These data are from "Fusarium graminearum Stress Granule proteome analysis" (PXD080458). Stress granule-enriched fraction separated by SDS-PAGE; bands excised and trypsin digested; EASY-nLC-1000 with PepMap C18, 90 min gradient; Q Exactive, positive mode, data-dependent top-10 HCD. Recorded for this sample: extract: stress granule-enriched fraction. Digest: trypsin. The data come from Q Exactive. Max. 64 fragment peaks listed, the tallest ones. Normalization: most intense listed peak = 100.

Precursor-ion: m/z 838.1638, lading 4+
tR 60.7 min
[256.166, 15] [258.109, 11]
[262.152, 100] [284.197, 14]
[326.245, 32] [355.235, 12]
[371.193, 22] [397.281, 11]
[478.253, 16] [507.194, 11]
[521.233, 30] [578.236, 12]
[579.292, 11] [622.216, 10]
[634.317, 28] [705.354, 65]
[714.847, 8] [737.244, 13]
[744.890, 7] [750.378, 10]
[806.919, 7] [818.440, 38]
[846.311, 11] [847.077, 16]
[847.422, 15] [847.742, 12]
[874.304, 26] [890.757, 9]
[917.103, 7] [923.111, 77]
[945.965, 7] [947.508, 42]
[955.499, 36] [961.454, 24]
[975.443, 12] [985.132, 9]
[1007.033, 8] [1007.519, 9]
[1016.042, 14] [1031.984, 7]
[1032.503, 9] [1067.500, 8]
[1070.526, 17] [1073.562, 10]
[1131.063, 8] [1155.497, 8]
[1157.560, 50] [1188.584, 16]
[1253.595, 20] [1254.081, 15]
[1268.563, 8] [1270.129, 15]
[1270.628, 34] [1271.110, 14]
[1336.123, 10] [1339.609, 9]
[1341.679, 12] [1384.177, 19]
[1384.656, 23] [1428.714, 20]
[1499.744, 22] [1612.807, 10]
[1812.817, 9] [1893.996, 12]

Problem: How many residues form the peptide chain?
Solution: The peptide is 32 residues long.

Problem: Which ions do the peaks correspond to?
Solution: 256.17: int LAA, 258.11: int AAD, 262.15: y2, 284.20: int VLA, 326.25: b3, 355.24: int VLAA, 371.19: int LAAD, 397.28: b4, 478.25: y9^2+, 507.19: int DPMY, 521.23: y5, 622.22: int PMYDD, 634.32: y6, 705.35: y7, 737.24: int PMYDDD, 750.38: y15^2+, 806.92: y16^2+, 818.44: y8, 847.08: y24^3+, 890.76: y25^3+, 923.11: y26^3+, 947.51: y19^2+, 955.50: y9, 985.13: y28^3+, 1007.03: y20-18^2+, 1007.52: y20-17^2+, 1016.04: y20^2+, 1070.53: y10, 1073.56: y21^2+, 1131.06: y22^2+, 1157.56: y11, 1188.58: y23^2+, 1270.63: y12, 1341.68: y13, 1428.71: y14, 1499.74: y15, 1894.00: y19

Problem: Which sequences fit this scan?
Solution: IVLAADPMYDDDHPALLASAISDHLALGSDSR, 99%

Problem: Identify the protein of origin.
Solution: Rapid response to glucose protein 1 (FUG_LOCUS258014, A0A2H3GBQ9, Gibberella zeae), residues 246 to 277.

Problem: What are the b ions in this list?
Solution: b3 and b4.

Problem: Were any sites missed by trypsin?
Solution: Zero missed sites.

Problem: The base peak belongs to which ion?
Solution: The signal at m/z 262.152 is annotated y2: the last 2 residues (SR), charge 1+.